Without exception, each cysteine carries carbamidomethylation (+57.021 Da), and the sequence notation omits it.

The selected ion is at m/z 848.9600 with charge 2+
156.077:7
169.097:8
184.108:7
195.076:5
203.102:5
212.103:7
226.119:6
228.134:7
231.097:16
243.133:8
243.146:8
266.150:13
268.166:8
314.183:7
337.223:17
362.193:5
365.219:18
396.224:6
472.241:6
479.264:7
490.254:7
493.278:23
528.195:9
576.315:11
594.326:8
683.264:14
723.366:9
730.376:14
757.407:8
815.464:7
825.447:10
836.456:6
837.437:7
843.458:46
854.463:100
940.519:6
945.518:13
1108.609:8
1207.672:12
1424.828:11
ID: NKAESSILPPAVQTEL (confident, 99%)
Modified residues: none
Formula: C74H125N19O26
From protein: RNA polymerase I associated factor, A49-like protein (rpoa-49, Q95X83)
Organism: Caenorhabditis elegans
Neutral mass: 1695.905 Da
Labelled peaks:
| m/z | ion |
|---|---|
| 169.097 | internal PA |
| 203.102 | internal TE-CO |
| 226.119 | b2-NH3 |
| 228.134 | internal VQ |
| 231.097 | internal TE |
| 243.133 | y2-H2O |
| 243.146 | b2 |
| 266.150 | internal PPA |
| 268.166 | internal PAV |
| 314.183 | b3 |
| 362.193 | y3 |
| 365.219 | internal PPAV |
| 396.224 | internal PAVQ |
| 472.241 | y4-H2O |
| 490.254 | y4 |
| 493.278 | internal PPAVQ |
| 594.326 | internal PPAVQT |
| 730.376 | b7 |
| 757.407 | y7 |
| 815.464 | a8 |
| 825.447 | b8-H2O |
| 836.456 | y8-H2O |
| 837.437 | y8-NH3 |
| 843.458 | b8 |
| 854.463 | y8 |
| 940.519 | b9 |
| 1108.609 | b11 |
| 1207.672 | b12 |

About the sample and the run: Sampled organism(s): Caenorhabditis elegans. Sample conditions: strain: syp-4::ha(ie29); gfp::cosa-1(meIs8); genotype: HA-tagged SYP-4, GFP-tagged COSA-1; material: meiotic nuclei from germline; time: young adult (48 hours after L1); medium: peptone-enriched nematode growth medium with E. coli OP50; treatment: bait: anti-HA antibody (SYP-4::HA); extract: anti-HA immunoprecipitation, in-gel digestion. Proteins were cut into peptides with chymotrypsin.